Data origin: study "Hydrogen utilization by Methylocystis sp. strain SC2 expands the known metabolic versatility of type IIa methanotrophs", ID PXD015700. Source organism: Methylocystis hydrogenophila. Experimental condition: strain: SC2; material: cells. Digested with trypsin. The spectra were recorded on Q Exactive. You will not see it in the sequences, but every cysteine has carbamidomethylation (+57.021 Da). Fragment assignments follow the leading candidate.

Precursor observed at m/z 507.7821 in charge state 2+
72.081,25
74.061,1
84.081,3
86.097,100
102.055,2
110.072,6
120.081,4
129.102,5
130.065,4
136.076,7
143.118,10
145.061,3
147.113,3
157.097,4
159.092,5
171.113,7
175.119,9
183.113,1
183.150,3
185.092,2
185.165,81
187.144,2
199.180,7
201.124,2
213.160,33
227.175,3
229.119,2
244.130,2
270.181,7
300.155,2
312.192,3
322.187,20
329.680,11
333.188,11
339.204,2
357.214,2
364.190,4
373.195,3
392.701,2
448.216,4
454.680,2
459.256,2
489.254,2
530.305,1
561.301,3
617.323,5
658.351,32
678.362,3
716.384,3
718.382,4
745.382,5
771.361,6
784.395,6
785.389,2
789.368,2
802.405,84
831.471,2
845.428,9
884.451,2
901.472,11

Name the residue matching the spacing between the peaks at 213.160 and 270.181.
Observed difference: 57.021. Matching residue: glycine (G). Residue mass: 57.021.

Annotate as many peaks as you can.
[(175.119, "y1 +R"), (617.323, "y5"), (745.382, "y6 +Q"), (373.195, "y6 2+"), (802.405, "y7 +G"), (213.160, "b2 +VI"), (270.181, "b3 +G"), (364.190, "y6-H2O 2+"), (784.395, "y7-H2O"), (392.701, "y7-H2O 2+"), (185.165, "a2"), (143.118, "internal IG-CO"), (171.113, "internal IG"), (72.081, "Imm-V"), (86.097, "Imm-L/I"), (102.055, "Imm-E")]

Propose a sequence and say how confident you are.
#1 VIGQEEAIR [fairly high]

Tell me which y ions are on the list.
y1, y5, y6 and y7.

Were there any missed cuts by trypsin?
No missed cleavages.

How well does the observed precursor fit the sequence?
Error in ppm: -0.9 (calculated m/z 507.7826).

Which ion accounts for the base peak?
m/z 86.097 corresponds to Imm-L/I, i.e. the immonium ion of leucine or isoleucine.